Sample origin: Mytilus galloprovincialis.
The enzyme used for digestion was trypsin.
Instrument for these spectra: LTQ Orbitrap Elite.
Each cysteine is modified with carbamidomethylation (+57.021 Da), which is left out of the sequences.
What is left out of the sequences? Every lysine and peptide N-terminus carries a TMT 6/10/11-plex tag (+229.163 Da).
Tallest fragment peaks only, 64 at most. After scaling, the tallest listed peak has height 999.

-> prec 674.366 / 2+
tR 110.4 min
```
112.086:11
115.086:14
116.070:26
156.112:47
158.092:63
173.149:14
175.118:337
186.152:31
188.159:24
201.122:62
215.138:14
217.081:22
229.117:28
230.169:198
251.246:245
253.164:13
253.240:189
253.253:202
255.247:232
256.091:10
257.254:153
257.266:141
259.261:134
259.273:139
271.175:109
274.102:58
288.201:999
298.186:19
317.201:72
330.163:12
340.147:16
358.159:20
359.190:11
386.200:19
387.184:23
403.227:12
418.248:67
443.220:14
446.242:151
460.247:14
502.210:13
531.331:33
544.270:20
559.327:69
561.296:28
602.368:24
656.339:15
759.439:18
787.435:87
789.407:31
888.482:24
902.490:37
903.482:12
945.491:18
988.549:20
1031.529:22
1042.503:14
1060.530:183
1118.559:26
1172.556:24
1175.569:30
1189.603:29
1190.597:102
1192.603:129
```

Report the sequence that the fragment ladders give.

Precursor m/z 674.366, charge 2+, neutral mass 1346.717 Da.

Beginning at water plus a proton (19.018), read the y ions from the C-terminus:
y1 175.118: +156.100 = R
y2 288.201: +113.083 = L/I
y3 403.227: +115.026 = D
y4 460.247: +57.020 = G
y5 561.296: +101.049 = T
y7 789.407: +228.111 = a gap that could be D + L/I, or E + V, or M + P
y8 902.490: +113.083 = L/I
y9 1031.529: +129.039 = E
Interval from the last y ion to the full peptide (MH+): 316.20 = S with the terminal +229.16

b series read N-terminus first; origin at a proton (1.007):
b1 317.201: +316.194 = S with the terminal +229.16
b2 446.242: +129.041 = E
b3 559.327: +113.085 = L/I
b5 787.435: +228.108 = a gap that could be D + L/I, or E + V, or M + P
b6 888.482: +101.047 = T
b8 1060.530: +172.048 = a gap that could be D + G
From the final b ion to the whole peptide (MH+ minus water): 269.18 = a gap that could be L/I + R

The steps fix SEL(228.108 Da)TGDLR, where a mass stands for residues that they leave open. Any L could be I.

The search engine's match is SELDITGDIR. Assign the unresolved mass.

Gap 228.108 -> DI (228.111)
Its calculated mass is 1346.724 Da, and the precursor gives 1346.717.

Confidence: 99%
Annotation:
175.118 y1
288.201 y2
403.227 y3
460.247 y4
561.296 y5
789.407 y7
902.490 y8
1031.529 y9
317.201 b1
446.242 b2
559.327 b3
787.435 b5
888.482 b6
1060.530 b8
158.092 y1-NH3
271.175 y2-NH3
386.200 y3-NH3
443.220 y4-NH3
544.270 y5-NH3
656.339 b4-H2O
418.248 a2
531.331 a3
759.439 a5
201.122 int LD-CO
215.138 int IT
229.117 int LD
256.091 int TGD-H2O
274.102 int TGD
330.163 int DIT
340.147 int ELD-H2O
358.159 int ELD
387.184 int DITG
112.086 imm R-NH3
230.169 whole tag